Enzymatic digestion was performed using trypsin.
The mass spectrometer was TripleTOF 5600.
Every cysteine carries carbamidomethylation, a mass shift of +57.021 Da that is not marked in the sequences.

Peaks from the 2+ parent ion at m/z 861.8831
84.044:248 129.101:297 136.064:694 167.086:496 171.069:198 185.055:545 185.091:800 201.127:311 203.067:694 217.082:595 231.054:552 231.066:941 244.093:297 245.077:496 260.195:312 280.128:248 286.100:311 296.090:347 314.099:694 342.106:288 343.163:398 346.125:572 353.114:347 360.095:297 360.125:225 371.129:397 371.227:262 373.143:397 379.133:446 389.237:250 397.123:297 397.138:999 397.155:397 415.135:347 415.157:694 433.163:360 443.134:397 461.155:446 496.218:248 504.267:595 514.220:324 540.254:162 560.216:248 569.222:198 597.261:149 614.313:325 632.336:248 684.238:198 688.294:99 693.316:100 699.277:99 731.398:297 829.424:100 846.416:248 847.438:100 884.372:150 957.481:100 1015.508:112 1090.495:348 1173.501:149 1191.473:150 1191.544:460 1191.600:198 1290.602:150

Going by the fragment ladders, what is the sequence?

The precursor at m/z 861.8831, charge 2+, has a neutral mass of 1721.752 Da.

y ladder as read from the C-terminus, with water plus a proton (19.018) as the base:
y2 260.195: +241.177 = a gap that may be K + L/I (this step gives no order)
y3 389.237: +129.042 = E
y4 504.267: +115.030 = perhaps D
y5 632.336: +128.069 = Q
y6 731.398: +99.062 = V
y7 846.416: +115.018 = D
y9 1090.495: +244.079 = a gap that may be D + E, or M(+15.99) + P (this step gives no order)
y10 1191.544: +101.049 = T
y11 1290.602: +99.058 = V
Last y -> MH+ (whole peptide): 432.16 = residues left unassigned

Start at 1.007 (a proton) and follow the b series from the N-terminus:
b2 231.066: +230.059 = perhaps D + D
b4 433.163: +202.097 = a gap that may be A + M, or T + T (this step gives no order)

Partial sequence: [230.059][202.097]VT[244.079]DVQ[115.030]E[241.177].

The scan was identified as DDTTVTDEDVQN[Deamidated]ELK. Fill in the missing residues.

230.059 = DD (calculated 230.054)
202.097 = TT (calculated 202.095)
244.079 = DE (calculated 244.070)
115.030 = N[Deamidated] (calculated 115.027)
241.177 = LK (calculated 241.179)
Its calculated mass is 1721.748 Da, and the precursor gives 1721.752.

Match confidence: very high, 99%
Ion assignments:
  84.044 immonium E-H2O
  203.067 a2
  231.066 b2
  260.195 y2
  314.099 b3-H2O
  343.163 int(DVQ)
  346.125 int(TDE)
  371.227 y3-H2O
  389.237 y3
  433.163 b4
  461.155 int(TDED)
  504.267 y4
  514.220 b5-H2O
  614.313 y5-H2O
  632.336 y5
  731.398 y6
  846.416 y7
  1090.495 y9
  1191.544 y10
  1290.602 y11